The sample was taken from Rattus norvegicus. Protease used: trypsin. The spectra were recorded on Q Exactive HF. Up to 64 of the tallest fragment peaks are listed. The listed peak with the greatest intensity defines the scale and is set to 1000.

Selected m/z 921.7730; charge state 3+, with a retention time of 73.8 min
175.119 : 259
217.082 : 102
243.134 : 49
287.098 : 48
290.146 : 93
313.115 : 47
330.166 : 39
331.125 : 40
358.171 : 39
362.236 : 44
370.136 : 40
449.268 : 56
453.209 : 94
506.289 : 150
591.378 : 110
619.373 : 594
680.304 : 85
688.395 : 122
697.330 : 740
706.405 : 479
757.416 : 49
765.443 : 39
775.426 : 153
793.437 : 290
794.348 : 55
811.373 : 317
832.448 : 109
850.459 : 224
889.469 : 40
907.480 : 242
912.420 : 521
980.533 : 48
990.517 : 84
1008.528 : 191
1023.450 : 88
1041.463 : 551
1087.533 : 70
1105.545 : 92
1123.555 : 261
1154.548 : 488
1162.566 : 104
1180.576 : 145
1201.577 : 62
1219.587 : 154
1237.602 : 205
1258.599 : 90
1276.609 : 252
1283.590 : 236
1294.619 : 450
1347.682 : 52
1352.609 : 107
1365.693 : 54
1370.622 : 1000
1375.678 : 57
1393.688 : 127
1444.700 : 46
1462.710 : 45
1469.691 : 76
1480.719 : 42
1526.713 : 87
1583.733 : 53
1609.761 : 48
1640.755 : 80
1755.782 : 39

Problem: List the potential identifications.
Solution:
  (tmtpro)-GSGLSSGGTDGGGVSELETNPFYDR [0.99]

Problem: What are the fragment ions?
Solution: 175.119 -> y1 | 290.146 -> y2 | 453.209 -> y3 | 697.330 -> y5 | 811.373 -> y6 | 912.420 -> y7 | 1041.463 -> y8 | 1154.548 -> y9 | 1283.590 -> y10 | 1370.622 -> y11 | 1469.691 -> y12 | 1526.713 -> y13 | 1583.733 -> y14 | 1640.755 -> y15 | 1755.782 -> y16 | 362.236 -> b1 | 449.268 -> b2 | 506.289 -> b3 | 619.373 -> b4 | 706.405 -> b5 | 793.437 -> b6 | 850.459 -> b7 | 907.480 -> b8 | 1008.528 -> b9 | 1123.555 -> b10 | 1180.576 -> b11 | 1237.602 -> b12 | 1294.619 -> b13 | 1393.688 -> b14 | 1480.719 -> b15 | 1609.761 -> b16 | 680.304 -> y5-NH3 | 794.348 -> y6-NH3 | 1023.450 -> y8-H2O | 1352.609 -> y11-H2O | 688.395 -> b5-H2O | 775.426 -> b6-H2O | 832.448 -> b7-H2O | 889.469 -> b8-H2O | 990.517 -> b9-H2O | 1105.545 -> b10-H2O | 1162.566 -> b11-H2O | 1219.587 -> b12-H2O | 1276.609 -> b13-H2O | 1375.678 -> b14-H2O | 1462.710 -> b15-H2O | 591.378 -> a4 | 765.443 -> a6 | 980.533 -> a9 | 1365.693 -> a14 | 217.082 -> internal TD | 243.134 -> internal EL | 287.098 -> internal DGGG | 330.166 -> internal SEL | 331.125 -> internal GGTD